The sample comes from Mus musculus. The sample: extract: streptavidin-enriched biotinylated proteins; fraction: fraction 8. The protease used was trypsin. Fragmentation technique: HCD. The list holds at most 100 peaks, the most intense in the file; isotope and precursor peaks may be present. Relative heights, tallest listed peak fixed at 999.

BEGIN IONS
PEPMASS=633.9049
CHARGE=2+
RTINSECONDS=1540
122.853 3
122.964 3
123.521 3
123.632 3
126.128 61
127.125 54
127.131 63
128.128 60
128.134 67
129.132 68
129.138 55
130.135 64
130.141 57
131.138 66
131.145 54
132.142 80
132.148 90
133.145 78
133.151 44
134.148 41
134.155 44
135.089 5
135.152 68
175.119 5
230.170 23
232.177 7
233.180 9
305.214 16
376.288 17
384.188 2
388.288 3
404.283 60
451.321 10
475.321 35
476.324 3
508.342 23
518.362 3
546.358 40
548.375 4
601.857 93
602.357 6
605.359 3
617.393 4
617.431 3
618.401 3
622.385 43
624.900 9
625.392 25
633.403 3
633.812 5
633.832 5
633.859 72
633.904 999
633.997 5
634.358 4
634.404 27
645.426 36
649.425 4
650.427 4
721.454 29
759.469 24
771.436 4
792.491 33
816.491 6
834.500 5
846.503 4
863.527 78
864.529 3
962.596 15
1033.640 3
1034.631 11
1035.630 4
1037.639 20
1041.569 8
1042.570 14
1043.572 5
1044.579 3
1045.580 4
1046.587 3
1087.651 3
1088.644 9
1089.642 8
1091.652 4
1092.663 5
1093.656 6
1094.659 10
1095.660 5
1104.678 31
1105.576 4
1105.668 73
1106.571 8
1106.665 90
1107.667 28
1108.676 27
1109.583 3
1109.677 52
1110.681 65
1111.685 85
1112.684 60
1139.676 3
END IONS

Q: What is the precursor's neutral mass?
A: 1265.795 Da [(m/z − 1.00728) × 2].

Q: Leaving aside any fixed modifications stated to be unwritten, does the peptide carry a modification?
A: Yes, as follows: a TMTpro tag on the N-terminus and a TMTpro tag on K7.

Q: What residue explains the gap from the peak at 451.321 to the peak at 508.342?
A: The separation is 57.021, consistent with glycine (G) at residue mass 57.021.

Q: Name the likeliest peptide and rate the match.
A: (tmtpro)-VAAVNGK(tmtpro)
Probability: 99%

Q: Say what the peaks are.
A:
* 126.128 = tag reporter
* 127.125 = tag reporter
* 127.131 = tag reporter
* 128.128 = tag reporter
* 128.134 = tag reporter
* 129.132 = tag reporter
* 129.138 = tag reporter
* 130.135 = tag reporter
* 130.141 = tag reporter
* 131.138 = tag reporter
* 131.145 = tag reporter
* 132.142 = tag reporter
* 132.148 = tag reporter
* 133.145 = tag reporter
* 133.151 = tag reporter
* 134.148 = tag reporter
* 134.155 = tag reporter
* 135.152 = tag reporter
* 305.214 = cleaved tag
* 376.288 = a1
* 404.283 = b1
* 451.321 = y1
* 475.321 = b2
* 476.324 = b2 iso1
* 508.342 = y2
* 518.362 = a3
* 546.358 = b3
* 605.359 = y3-17
* 617.431 = a4
* 622.385 = y3
* 624.900 = p-18^2
* 625.392 = p-17^2
* 633.904 = p^2
* 634.404 = p^2 iso1
* 645.426 = b4
* 721.454 = y4
* 759.469 = b5
* 792.491 = y5
* 816.491 = b6
* 846.503 = y6-17
* 863.527 = y6
* 864.529 = y6 iso1

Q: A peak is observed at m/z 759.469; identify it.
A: The signal at m/z 759.469 is annotated b5: the first 5 residues (VAAVN), charge 1+.

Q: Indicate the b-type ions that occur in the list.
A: b1, b2, b3, b4, b5 and b6.

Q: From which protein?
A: Neural cell adhesion molecule 2 (Ncam2, O35136), residues 569 to 575 (not unique: other genes encoding it, 1).

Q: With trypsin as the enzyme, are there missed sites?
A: No missed cleavages.